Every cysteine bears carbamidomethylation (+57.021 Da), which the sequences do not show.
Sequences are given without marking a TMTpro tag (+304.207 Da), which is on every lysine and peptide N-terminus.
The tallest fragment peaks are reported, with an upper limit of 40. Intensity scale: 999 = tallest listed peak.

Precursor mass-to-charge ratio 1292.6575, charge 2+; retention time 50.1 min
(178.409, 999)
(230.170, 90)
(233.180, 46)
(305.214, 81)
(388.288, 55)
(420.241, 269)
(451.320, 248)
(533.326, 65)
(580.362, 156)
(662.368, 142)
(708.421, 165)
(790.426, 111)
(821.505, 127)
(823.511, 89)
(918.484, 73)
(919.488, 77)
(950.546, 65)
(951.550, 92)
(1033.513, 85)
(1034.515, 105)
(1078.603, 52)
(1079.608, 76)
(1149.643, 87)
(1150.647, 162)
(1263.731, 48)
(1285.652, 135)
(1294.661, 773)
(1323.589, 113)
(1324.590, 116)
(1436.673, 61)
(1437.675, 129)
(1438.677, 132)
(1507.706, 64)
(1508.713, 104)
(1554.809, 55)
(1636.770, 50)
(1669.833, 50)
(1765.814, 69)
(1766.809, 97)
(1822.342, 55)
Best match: DLEQQDCEIAQEIQEK [99%]
Mods: only the fixed ones
Theoretical neutral mass: 2583.2983 Da
Precursor error: +0.8 ppm
Intensity explained: 34%
Cleavages seen: 13 of 15
Species: Homo sapiens
Residues whose order the peaks leave open: C7-I9
Ions assigned:
(178.409, 999) unassigned
(230.170, 90) unassigned
(233.180, 46) unassigned
(305.214, 81) tag ion
(388.288, 55) unassigned
(420.241, 269) b1
(451.320, 248) y1
(533.326, 65) b2
(580.362, 156) y2
(662.368, 142) b3
(708.421, 165) y3
(790.426, 111) b4
(821.505, 127) y4
(823.511, 89) unassigned
(918.484, 73) b5
(919.488, 77) b5 iso1
(950.546, 65) y5
(951.550, 92) unassigned
(1033.513, 85) b6
(1034.515, 105) b6 iso1
(1078.603, 52) y6
(1079.608, 76) unassigned
(1149.643, 87) y7
(1150.647, 162) unassigned
(1263.731, 48) unassigned
(1285.652, 135) unassigned
(1294.661, 773) unassigned
(1323.589, 113) unassigned
(1324.590, 116) unassigned
(1436.673, 61) unassigned
(1437.675, 129) unassigned
(1438.677, 132) unassigned
(1507.706, 64) unassigned
(1508.713, 104) unassigned
(1554.809, 55) unassigned
(1636.770, 50) unassigned
(1669.833, 50) unassigned
(1765.814, 69) unassigned
(1766.809, 97) unassigned
(1822.342, 55) unassigned

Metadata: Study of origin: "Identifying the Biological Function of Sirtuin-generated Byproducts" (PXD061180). Organism(s): Homo sapiens. Sample details: strain: HCT116; material: cell lysate; extract: soluble fraction after 48-58 °C heat gradient; multiplexed treatments: water control, O-acetyl-ADP-ribose, ADP-ribose, nicotinamide, NAD, AMP (1 mM each). Peptides were generated by digestion with trypsin. For these measurements the instrument was Orbitrap Fusion Lumos and fragmentation was done by HCD.